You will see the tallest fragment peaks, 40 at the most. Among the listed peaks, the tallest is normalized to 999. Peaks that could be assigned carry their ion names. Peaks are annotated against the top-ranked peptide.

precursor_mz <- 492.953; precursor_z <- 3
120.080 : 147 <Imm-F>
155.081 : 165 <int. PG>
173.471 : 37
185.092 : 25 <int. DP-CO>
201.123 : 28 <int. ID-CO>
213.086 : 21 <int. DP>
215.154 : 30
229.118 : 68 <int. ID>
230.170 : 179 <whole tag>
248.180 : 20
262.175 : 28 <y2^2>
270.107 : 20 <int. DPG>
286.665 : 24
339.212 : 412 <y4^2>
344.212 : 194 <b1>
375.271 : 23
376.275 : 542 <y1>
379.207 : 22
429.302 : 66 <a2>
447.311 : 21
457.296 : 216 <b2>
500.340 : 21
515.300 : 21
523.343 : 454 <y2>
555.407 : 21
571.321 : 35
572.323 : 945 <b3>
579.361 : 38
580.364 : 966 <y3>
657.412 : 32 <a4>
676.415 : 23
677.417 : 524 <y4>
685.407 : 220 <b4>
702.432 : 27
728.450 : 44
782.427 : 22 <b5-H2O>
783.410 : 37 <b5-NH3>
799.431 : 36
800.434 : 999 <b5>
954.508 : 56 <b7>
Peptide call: (+229.16)-NIDLDPGFK(+229.16) (secure)
Mods: a TMT 6/10/11-plex tag on the N-terminus and a TMT 6/10/11-plex tag on K9 | Formula: C62[13C]8H111N13[15N]2O19 | Calculated monoisotopic mass: 1475.8390 Da | Matched intensity: 94% | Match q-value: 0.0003 | From protein: Phosphatase-like protein (CTHT_0037080, G0S7P6) | Protein positions: 87-95 | Observed mass: 1475.837 Da

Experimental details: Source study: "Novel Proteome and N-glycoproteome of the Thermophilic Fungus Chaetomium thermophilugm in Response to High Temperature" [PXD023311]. This one is from Thermochaetoides thermophila. Conditions of this sample: strain: CGMCC 3.17990; material: mycelium; medium: CCM medium; time: 3 days growth; temperature: 30, 50 and 55 °C mixed in one TMT set; fraction: 1. Proteolysis: trypsin. Setup: Q Exactive Plus, HCD.